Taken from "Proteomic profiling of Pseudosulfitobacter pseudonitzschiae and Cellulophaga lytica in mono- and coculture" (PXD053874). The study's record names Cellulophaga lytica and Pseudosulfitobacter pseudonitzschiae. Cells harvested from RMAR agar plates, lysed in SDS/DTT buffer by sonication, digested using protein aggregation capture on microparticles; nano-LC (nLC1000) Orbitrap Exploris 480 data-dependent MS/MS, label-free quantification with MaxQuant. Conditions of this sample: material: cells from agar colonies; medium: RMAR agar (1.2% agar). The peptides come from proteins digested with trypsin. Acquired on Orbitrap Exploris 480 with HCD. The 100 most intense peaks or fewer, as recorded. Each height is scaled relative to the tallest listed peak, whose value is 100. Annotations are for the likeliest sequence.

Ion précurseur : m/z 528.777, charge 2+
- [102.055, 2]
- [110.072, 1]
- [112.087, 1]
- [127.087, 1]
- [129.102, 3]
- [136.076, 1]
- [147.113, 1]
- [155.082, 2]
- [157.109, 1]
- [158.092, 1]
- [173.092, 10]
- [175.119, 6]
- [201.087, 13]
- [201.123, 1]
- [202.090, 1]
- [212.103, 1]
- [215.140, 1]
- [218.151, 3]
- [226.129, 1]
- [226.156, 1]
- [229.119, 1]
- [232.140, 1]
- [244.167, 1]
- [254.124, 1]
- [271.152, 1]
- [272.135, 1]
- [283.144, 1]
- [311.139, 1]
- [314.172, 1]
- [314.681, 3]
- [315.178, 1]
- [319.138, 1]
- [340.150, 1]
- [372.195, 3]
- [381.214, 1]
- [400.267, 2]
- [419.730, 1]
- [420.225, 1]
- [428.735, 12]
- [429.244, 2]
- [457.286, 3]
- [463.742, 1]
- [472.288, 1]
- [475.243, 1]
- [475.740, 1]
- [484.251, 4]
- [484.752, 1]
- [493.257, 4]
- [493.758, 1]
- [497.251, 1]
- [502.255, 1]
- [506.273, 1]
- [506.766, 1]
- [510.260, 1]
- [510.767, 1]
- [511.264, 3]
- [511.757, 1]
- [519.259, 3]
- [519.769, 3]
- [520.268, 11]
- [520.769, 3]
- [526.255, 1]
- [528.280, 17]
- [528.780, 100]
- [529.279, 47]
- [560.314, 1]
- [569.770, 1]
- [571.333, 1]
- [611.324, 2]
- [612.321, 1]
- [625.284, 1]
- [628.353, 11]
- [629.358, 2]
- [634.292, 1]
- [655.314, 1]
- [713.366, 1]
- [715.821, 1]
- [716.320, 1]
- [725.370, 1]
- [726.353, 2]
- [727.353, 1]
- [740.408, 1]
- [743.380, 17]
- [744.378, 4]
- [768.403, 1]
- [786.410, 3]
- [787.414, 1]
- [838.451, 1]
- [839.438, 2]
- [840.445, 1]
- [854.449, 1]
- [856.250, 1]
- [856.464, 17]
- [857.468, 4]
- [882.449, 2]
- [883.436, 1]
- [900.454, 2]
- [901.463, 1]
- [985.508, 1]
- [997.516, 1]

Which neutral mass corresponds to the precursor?
M = (m/z − 1.00728) × 2 = 1055.539 Da.

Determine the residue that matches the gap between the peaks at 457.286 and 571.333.
Peak-to-peak difference 114.047; matches asparagine (N), residue mass 114.043.

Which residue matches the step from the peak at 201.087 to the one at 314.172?
Observed difference: 113.085. Matching residue: leucine or isoleucine (L/I). Residue mass: 113.084.

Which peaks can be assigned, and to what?
immonium E at 102.055, immonium R-NH3 at 112.087, int GP-CO at 127.087, int GP at 155.082, y1-H2O at 157.109, y1-NH3 at 158.092, a2 at 173.092, y1 at 175.119, b2 at 201.087, int LD-CO at 201.123, b2 M+1 at 202.090, int PK at 226.156, int LD at 229.119, b3 at 314.172, y6^2 at 314.681, b3 M+1 at 315.178, y7^2 at 372.195, y3 at 400.267, y8-H2O^2 at 419.730, y8-NH3^2 at 420.225, y8^2 at 428.735, y4 at 457.286, y9-H2O^2 at 484.251, y9-H2O^2 M+1 at 484.752, y9^2 at 493.257, y9^2 M+1 at 493.758, prec-H2O^2 at 519.769, prec-NH3^2 at 520.268, prec-NH3^2 M+1 at 520.769, prec^2 at 528.780, prec^2 M+1 at 529.279, y5 at 571.333, y6-NH3 at 611.324, y6 at 628.353, y6 M+1 at 629.358, y7-H2O at 725.370, y7-NH3 at 726.353, y7-NH3 M+1 at 727.353, y7 at 743.380, y7 M+1 at 744.378, y8-H2O at 838.451, y8-NH3 at 839.438, y8-NH3 M+1 at 840.445, y8 at 856.464, y8 M+1 at 857.468, y9 at 985.508

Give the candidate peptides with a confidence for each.
AELDGNGPKR
Match probability: 0.99

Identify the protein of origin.
Peptidase M28 (Celly_3141, F0RE03, Cellulophaga lytica), residues 345 to 354.